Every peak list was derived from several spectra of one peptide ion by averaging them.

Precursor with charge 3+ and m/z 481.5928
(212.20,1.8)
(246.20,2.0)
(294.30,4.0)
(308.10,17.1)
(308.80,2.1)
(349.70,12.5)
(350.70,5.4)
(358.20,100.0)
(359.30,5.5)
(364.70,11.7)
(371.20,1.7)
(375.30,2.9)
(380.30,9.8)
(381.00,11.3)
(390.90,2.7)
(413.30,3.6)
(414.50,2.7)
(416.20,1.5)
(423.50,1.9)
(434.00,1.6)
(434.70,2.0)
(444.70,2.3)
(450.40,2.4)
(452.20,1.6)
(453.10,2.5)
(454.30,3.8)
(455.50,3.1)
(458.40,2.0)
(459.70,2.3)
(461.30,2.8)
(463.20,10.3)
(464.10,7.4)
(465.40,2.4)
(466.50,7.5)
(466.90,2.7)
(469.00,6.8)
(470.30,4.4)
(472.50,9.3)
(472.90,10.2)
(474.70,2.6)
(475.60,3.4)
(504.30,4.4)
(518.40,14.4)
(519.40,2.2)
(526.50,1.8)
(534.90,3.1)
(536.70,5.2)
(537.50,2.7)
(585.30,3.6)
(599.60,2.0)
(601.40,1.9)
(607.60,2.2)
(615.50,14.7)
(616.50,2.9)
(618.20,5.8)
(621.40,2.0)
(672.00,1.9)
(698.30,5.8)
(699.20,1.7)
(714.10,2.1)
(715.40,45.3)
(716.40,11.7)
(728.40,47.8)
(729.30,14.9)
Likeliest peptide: KLEFPLPNEEAR [0.99]
Modifications: none; Chemical formula: C65H103N17O20; Theoretical neutral mass: 1441.7565 Da; Explained intensity: 62%; Backbone bonds with an ion: 6 of 11; Protein match: 26S proteasome regulatory subunit 6A (tbp1, O14126); Protein's organism: Schizosaccharomyces pombe
Annotation: y6++ (358.20), b6 (728.40), y6 (715.40), b5++ (308.10), b6 13C (729.30), b5 (615.50), b4 (518.40), y6 13C (716.40), b6++ (364.70), y8++ (463.20), y5 (618.20), y4 (504.30), y3 (375.30), b5 13C (616.50), b4 13C (519.40)

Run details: The sample comes from Schizosaccharomyces pombe. The technique used to fragment the peptides was CID. The fragment scans are low resolution (about ±0.5 m/z).